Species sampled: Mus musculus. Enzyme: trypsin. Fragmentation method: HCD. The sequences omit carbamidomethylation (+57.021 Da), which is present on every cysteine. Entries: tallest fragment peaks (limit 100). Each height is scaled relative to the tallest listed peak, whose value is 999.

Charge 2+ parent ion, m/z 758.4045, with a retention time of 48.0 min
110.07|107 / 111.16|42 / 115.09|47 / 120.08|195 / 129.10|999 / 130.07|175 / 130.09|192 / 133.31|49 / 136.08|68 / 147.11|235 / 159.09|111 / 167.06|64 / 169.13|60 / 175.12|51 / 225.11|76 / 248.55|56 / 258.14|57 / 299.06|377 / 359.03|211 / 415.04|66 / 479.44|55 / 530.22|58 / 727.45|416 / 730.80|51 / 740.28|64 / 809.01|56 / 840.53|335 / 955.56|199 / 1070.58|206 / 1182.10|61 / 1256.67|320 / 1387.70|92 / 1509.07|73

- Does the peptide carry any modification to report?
  No, none.

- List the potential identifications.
  KMWDDLPEVVRK
Probability: 0.99

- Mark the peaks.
  147.11  y1
727.45  y6
840.53  y7
955.56  y8
1070.58  y9
1256.67  y10
1387.70  y11
129.10  y1-H2O
130.09  y1-NH3
530.22  WDDL internal
159.09  W immonium

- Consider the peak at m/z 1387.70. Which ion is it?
  The ion at m/z 1387.70 is y11, corresponding to the last 11 residues (MWDDLPEVVRK), charge 1+.